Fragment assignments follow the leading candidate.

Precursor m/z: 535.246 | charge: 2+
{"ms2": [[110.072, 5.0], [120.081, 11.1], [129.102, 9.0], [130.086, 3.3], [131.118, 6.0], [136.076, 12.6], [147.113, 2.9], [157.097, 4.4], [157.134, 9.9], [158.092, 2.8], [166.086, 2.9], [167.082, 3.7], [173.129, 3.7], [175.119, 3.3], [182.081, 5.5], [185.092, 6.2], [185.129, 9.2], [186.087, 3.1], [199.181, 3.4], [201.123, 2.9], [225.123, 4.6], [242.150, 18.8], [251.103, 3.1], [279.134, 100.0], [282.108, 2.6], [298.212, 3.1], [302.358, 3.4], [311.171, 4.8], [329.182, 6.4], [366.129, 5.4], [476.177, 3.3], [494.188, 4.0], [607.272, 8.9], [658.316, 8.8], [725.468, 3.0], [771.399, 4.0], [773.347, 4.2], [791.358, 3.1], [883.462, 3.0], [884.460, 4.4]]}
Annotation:
  182.081 y1 +Y
  279.134 y2 +P
  242.150 b2 +IQ
  329.182 b3 +S
  607.272 b5 +YD
  791.358 b7 +PS
  225.123 b2-NH3
  311.171 b3-H2O
  773.347 b7-H2O
  157.097 int. PS-CO
  167.082 int. PS-H2O
  185.092 int. PS
  251.103 int. SY
  366.129 int. SYD
  494.188 int. QSYD
  136.076 immonium Y
Hits:
* IQSYDPSPY	secure, 99%
Modifications: none; Calculated mass: 1068.4764 Da; Cleavages seen: 5 of 8; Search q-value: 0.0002; Peptide ends: one end was not made by the enzyme; Residues whose order the peaks leave open: I1-Q2, Y4-D5, P6-S7

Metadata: The analysed material came from Legionella pneumophila. Proteolysis was carried out with trypsin. Data were collected with HCD fragmentation on Q Exactive.